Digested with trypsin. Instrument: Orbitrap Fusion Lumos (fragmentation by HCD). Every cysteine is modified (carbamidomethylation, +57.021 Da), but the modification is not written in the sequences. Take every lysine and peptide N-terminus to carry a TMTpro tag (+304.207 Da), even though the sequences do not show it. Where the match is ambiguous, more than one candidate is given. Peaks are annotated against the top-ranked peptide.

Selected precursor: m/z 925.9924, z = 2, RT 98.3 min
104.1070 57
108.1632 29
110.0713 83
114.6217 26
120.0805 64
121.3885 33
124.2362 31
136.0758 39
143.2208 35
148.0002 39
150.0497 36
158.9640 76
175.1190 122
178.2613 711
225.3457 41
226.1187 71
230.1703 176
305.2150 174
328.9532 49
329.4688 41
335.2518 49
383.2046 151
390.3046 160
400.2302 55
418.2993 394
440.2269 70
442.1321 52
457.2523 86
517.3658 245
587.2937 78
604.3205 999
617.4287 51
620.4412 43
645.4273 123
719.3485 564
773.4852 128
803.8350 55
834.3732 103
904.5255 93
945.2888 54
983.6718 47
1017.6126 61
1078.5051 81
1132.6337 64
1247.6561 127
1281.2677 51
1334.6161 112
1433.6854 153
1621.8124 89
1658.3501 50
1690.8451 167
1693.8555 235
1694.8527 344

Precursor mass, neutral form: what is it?
1849.970 Da, calculated as (m/z − 1.00728) × 2.

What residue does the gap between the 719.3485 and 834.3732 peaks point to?
The gap equals 115.0247 and corresponds to aspartate (D), which has a residue mass of 115.0269.

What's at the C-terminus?
Arginine, R.

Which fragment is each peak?
y1 +R 175.1190 | y3 +PQ 400.2302 | y4 +G 457.2523 | y5 +F 604.3205 | y6 +D 719.3485 | y7 +D 834.3732 | y9 +ML 1078.5051 | y11 +QQ 1334.6161 | y12 +V 1433.6854 | b1 +L 418.2993 | b2 +V 517.3658 | b3 +Q 645.4273 | b4 +Q 773.4852 | b5 +M 904.5255 | b6 +L 1017.6126 | b7 +D 1132.6337 | b8 +D 1247.6561 | y3-NH3 383.2046 | y4-NH3 440.2269 | y5-NH3 587.2937 | a1 390.3046 | a3 617.4287 | internal PQ 226.1187 | immonium F 120.0805 | tag ion 305.2150

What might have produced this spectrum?
- LVQQMLDDFGPQR (99%)